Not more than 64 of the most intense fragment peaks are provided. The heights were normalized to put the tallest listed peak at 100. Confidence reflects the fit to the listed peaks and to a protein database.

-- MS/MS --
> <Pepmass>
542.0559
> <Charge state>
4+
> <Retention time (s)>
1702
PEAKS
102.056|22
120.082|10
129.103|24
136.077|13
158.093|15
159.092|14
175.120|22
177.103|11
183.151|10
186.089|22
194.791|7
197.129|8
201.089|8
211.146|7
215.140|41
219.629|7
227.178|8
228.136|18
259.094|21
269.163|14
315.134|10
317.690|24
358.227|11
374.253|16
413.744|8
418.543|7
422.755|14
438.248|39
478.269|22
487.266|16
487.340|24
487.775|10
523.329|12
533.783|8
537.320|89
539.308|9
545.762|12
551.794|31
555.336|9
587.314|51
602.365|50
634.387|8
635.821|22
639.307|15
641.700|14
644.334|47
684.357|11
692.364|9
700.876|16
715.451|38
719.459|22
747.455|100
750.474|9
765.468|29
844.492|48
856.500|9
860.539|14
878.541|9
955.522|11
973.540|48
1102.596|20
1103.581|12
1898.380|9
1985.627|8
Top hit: EIGRVPLLNAEEEIDLAKR
Est. probability: 0.99
Not ruled out: none
Modifications: none
Precursor mass error: +4.3 ppm
Bond coverage: 13 of 18
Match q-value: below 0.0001
Protein match: RNA polymerase sigma factor SigA (sigA, A0A8S0Y4Z0)
Measured neutral mass: 2164.194 Da
Stretches of unproven order: E1-I2, G3-V5, P6-L7, A17-K18
Identified fragments: {"a1": 102.056, "y1-NH3": 158.093, "y1": 175.120, "int(PL-CO)": 183.151, "int(NA)": 186.089, "int(VP)": 197.129, "int(AE)": 201.089, "int(PL)": 211.146, "a2": 215.140, "b4-H2O²⁺": 219.629, "int(LL)": 227.178, "int(LN)": 228.136, "int(EE)": 259.094, "b5-H2O²⁺": 269.163, "int(NAE)": 315.134, "b6-H2O²⁺": 317.690, "y6²⁺": 358.227, "y3": 374.253, "y7-H2O²⁺": 413.744, "y7²⁺": 422.755, "b4-H2O": 438.248, "y8-H2O²⁺": 478.269, "y8²⁺": 487.266, "y4": 487.340, "b5-H2O": 537.320, "y9²⁺": 551.794, "b5": 555.336, "y10²⁺": 587.314, "y5": 602.365, "y11-NH3²⁺": 635.821, "y17³⁺": 641.700, "y11²⁺": 644.334, "y12-NH3²⁺": 692.364, "y12²⁺": 700.876, "y6": 715.451, "b7-H2O": 747.455, "b7": 765.468, "y7": 844.492, "b8-H2O": 860.539, "b8": 878.541, "y8-H2O": 955.522, "y8": 973.540, "y9": 1102.596}

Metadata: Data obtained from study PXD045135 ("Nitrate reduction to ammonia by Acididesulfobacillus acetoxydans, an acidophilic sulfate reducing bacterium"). Species of origin: Acididesulfobacillus acetoxydans. The sample: strain: DSM 29876; material: cells; medium: anoxic basal medium with glycerol and yeast extract; time: mid-exponential phase; treatment: nitrate as electron acceptor (20 mM nitrate). The protein sample was treated with trypsin for digestion. Note that the data were acquired on Orbitrap Exploris 480 with HCD fragmentation.